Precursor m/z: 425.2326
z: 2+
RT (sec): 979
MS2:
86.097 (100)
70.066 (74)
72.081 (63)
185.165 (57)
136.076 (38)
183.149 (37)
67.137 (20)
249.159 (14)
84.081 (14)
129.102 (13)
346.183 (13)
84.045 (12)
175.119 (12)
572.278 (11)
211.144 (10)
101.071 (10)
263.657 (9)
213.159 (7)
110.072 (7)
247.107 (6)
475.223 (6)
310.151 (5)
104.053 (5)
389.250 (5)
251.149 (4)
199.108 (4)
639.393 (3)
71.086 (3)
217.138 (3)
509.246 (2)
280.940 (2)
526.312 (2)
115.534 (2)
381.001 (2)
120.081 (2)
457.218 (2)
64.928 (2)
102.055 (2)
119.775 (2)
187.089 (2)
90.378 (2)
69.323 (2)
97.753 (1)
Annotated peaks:
y1	175.12
y3	346.18
y4	509.25
b2	213.16
a2	185.17
imm. V	72.08
imm. Q-NH3	84.05
imm. L/I	86.10
imm. Q	101.07
imm. Y	136.08
Rank 1: VIQYGNR (confidence 85%)
Mods: none
Error: +0.2 ppm
Bond coverage: 4 of 6
Protein's organism: Priestia megaterium
Residues the ladder does not order: V1-I2, G5-N6

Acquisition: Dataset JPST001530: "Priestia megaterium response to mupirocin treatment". The sample originates from Priestia megaterium NBRC 15308 = ATCC 14581. Experimental condition: strain: NBRC 15308 (ATCC 14581). Digest: trypsin. Mass spectrometer: Q Exactive.